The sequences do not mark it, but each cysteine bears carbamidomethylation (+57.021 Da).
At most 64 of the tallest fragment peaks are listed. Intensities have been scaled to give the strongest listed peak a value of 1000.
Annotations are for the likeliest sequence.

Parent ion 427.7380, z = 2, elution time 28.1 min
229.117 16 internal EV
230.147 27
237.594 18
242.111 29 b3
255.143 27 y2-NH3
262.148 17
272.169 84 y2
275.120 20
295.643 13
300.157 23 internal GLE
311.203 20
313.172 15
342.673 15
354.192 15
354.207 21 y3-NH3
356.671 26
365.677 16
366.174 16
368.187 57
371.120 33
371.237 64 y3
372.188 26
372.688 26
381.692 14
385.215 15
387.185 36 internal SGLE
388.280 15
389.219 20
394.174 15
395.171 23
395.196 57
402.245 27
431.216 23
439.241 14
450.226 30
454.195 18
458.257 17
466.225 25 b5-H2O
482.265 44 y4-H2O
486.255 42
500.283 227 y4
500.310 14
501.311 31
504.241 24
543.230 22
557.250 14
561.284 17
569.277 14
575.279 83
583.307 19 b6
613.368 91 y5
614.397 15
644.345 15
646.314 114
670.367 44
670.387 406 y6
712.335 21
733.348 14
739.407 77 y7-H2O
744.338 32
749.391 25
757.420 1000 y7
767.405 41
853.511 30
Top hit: PSGLEVPR
Reliability: 0.99
Next best: nothing close
Elemental formula: C37H63N11O12
Theoretical neutral mass: 853.4658 Da
Precursor error: -5.0 ppm
Matched intensity: 63%
Cleavages seen: 6 of 7
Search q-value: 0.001
Protein match: Cell division protein DipI (dipI, A0A0H3CDB6)
Residues: 41-48
Specificity: one end was not made by the enzyme

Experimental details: Organism of origin: Caulobacter vibrioides NA1000. Peptides were generated by digestion with trypsin. Tandem mass spectra were obtained on timsTOF Pro.